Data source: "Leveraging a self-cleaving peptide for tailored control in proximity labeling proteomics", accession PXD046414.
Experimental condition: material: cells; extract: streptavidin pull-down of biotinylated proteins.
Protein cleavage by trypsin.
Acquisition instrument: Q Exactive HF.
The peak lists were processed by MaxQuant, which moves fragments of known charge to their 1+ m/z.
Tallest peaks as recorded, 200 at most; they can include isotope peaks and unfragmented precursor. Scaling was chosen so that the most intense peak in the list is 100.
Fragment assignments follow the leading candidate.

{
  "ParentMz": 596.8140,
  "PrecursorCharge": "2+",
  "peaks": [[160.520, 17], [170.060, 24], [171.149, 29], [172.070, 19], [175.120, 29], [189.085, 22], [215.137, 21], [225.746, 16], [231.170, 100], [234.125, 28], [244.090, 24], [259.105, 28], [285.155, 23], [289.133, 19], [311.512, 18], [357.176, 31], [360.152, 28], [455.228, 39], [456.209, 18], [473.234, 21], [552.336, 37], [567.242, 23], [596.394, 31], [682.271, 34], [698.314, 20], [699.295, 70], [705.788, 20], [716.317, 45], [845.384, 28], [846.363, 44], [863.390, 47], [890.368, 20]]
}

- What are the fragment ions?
  int. GN (172.070), b2+ (189.085), y2+ (231.170), int. EN (244.090), int. SGN (259.105), int. GNL (285.155), int. NLE (357.176), b4+ (360.152), b5-H2O+ (455.228), b5-NH3+ (456.209), b5+ (473.234), b7-H2O+ (698.314), b7-NH3+ (699.295), b7+ (716.317), b8-H2O+ (845.384), b8-NH3+ (846.363), b8+ (863.390)

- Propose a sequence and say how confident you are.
  TSGNLENFVVL (0.99)

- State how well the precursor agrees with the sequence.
  The theoretical m/z is 596.8141, which gives an error of -0.1 ppm.